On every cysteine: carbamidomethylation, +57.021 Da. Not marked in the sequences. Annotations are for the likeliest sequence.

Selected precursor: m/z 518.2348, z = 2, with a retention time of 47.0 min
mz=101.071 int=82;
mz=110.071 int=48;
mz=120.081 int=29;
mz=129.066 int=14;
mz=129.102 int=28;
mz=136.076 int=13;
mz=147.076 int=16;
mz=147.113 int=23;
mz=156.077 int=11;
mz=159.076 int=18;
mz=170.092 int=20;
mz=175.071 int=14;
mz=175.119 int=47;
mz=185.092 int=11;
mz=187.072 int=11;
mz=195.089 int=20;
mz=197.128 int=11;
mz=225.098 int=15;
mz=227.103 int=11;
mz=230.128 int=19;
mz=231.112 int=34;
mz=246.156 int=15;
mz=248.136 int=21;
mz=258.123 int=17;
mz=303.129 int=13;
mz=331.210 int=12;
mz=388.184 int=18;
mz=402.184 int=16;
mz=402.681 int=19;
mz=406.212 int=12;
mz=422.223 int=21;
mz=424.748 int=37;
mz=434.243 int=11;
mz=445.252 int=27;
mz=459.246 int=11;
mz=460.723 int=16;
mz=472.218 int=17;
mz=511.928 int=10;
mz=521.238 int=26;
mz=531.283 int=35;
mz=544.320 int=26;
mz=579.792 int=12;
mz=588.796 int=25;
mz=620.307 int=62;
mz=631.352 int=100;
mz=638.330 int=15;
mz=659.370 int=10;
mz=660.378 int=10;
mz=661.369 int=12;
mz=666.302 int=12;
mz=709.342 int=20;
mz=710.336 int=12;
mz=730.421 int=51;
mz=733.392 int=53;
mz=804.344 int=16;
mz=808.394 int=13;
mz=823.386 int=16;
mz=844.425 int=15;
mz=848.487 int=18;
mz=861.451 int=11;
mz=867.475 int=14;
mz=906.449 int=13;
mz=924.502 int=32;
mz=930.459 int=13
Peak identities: {"immonium H": 110.07, "immonium F": 120.08, "immonium Y": 136.08, "y1": 175.12, "a2": 185.09, "y3": 459.25, "y7^2": 460.72, "y5": 709.34, "y6": 823.39}
Likeliest peptide: DPNSYFHR (confidence 90%)
Modifications: none | Calculated monoisotopic mass: 1034.4570 Da | Error: -1.9 ppm | Backbone bonds with an ion: 5 of 7 | Precursor neutral mass: 1034.455 Da | Residues whose order the peaks leave open: S4-Y5, F6-H7
Apparently also in the isolation window: SSQIVDCVK, charge 2, m/z 518.26; its peaks: y1 147.11, b2 175.07, b3 303.13, y3 406.21, y4 521.24, y5 620.31, y6 733.39, y7 861.45

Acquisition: Digestion of the proteins employed trypsin. Tandem mass spectra were obtained on Orbitrap Exploris 480 by means of HCD fragmentation.